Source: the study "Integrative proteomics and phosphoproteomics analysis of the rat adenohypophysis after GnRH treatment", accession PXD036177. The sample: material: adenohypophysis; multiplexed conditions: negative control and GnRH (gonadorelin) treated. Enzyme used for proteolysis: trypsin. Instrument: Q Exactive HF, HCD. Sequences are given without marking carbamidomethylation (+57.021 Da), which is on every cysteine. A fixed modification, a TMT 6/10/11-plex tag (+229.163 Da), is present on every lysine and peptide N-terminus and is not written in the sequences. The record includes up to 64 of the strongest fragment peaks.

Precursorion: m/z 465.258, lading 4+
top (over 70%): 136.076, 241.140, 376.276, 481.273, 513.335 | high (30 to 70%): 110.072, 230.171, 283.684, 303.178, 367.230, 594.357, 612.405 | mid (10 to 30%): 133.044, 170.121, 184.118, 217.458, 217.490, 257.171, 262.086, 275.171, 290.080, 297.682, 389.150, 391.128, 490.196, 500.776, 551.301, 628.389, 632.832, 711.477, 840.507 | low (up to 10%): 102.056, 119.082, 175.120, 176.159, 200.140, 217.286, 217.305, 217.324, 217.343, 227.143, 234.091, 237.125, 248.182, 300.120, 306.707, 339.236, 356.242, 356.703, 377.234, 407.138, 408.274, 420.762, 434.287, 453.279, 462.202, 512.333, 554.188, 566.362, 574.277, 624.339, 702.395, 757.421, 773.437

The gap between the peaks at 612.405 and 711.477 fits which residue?
The gap equals 99.072 and corresponds to valine (V), which has a residue mass of 99.068.

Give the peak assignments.
y1+ +K = 376.276, y2+ +H = 513.335, y2++ = 257.171, y3+ +V = 612.405, y3++ = 306.707, y4+ +V = 711.477, y4++ = 356.242, y5+ +E = 840.507, y5++ = 420.762, y6++ +C = 500.776, y7++ +T = 551.301, y8++ +Y = 632.832, b1+ +H = 367.230, b1++ = 184.118, b2+ +N = 481.273, b2++ = 241.140, b3+ +L = 594.357, b3++ = 297.682, b4+ +Y = 757.421, b7++ +TCE = 574.277, a1+ = 339.236, a2+ = 453.279, a3+ = 566.362, internal-TC-CO = 234.091, internal-TC = 262.086, internal-CE = 290.080, internal-CEV = 389.150, internal-TCE = 391.128, internal-TCEV = 490.196, E immonium = 102.056, H immonium = 110.072, C(cam) immonium = 133.044, Y immonium = 136.076, cleaved tag = 230.171

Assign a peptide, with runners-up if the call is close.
{"HNLYTCEVVHK": "almost certain, 99%"}

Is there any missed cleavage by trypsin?
No missed cleavages.

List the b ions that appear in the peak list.
b1, b2, b3, b4 and b7.

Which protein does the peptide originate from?
Ig kappa chain C region, A allele (P01836), residues 81 to 91 (not unique: other genes encoding it, 4).